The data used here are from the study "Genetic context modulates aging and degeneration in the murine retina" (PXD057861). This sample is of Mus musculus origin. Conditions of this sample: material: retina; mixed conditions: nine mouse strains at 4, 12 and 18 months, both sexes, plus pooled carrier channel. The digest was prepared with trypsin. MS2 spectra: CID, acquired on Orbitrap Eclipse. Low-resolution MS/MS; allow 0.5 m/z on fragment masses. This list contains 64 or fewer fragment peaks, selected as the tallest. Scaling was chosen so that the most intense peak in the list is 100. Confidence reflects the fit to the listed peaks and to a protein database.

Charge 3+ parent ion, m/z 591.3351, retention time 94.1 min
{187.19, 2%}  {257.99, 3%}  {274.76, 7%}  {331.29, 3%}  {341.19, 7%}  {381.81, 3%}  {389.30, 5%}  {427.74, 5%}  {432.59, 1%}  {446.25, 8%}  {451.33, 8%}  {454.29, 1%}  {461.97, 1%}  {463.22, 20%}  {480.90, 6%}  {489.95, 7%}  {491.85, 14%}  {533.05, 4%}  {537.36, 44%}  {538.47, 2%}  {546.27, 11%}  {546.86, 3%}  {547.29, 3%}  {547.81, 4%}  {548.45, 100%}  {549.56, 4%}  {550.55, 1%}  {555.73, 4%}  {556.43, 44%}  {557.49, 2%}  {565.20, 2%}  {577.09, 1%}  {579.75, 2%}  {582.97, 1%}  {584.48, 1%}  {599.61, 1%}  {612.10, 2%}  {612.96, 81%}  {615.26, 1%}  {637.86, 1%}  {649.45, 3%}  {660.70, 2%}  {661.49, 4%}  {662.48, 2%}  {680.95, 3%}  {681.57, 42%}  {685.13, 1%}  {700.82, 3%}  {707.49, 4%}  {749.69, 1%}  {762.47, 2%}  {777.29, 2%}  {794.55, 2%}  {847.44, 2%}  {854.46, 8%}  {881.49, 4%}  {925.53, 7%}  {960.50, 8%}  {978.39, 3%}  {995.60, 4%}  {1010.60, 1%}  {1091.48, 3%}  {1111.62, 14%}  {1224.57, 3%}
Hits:
  [+304.2071]-MAEAFAGEIPK[+304.2071] (prob. 99%)
Modified residues: a TMTpro tag on the N-terminus and a TMTpro tag on K11 | Source protein: AP-2 complex subunit alpha-2 (Ap2a2, P17427) | Location: 143-153 | Measured neutral mass: 1770.983 Da | Termini: one end was not made by the enzyme
Fragment matches: y2++ 274.76 | y3++ 331.29 | b5++ 427.74 | y1 451.33 | b6++ 463.22 | b7++ 491.85 | y2 548.45 | y2 13C 549.56 | b8++ 556.43 | b9++ 612.96 | y3 661.49 | y3 13C 662.48 | b4 707.49 | b5 854.46 | b6 925.53 | b8 1111.62 | b9 1224.57